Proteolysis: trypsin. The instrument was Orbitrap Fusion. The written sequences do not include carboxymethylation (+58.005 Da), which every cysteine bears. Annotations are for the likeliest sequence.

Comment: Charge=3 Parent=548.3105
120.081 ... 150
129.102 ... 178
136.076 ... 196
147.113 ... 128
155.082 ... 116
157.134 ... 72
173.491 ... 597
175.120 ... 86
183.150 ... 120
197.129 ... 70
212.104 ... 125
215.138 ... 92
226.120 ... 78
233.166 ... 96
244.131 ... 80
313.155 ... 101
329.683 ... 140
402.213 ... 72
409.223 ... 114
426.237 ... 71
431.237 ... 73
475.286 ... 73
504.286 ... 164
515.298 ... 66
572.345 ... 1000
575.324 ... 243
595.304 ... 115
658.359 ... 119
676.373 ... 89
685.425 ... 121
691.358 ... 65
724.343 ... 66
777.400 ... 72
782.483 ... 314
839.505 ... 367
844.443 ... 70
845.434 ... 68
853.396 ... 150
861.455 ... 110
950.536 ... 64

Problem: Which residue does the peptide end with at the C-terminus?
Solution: That is lysine (K).

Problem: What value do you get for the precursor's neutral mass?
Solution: 1641.910 Da, which is the difference m/z − 1.00728 multiplied by 3.

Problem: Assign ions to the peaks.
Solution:
ion	m/z
y1 +K	147.113
y4 +NTL	475.286
y5 +P	572.345
y6 +L	685.425
y7 +P	782.483
y8 +G	839.505
b2 +KD	244.131
b4 +FI	504.286
b5 +A	575.324
b6 +T	676.373
b8 +QG	861.455
y1-H2O	129.102
y9-NH3	950.536
b2-H2O	226.120
b6-H2O	658.359
b6-H2O²⁺	329.683
int. GP	155.082
int. TL-H2O	197.129
int. PN	212.104
int. TL	215.138
int. PNT	313.155
int. LPNT	426.237
imm F	120.081

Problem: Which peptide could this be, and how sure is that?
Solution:
1. KDFIATQGPLPNTLK: 0.99

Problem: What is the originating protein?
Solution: Receptor-type tyrosine-protein phosphatase eta (PTPRJ, Q12913), residues 1107 to 1121.

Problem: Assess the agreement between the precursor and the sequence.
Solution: The theoretical value, m/z 548.3103, yields a relative error of +0.4 ppm.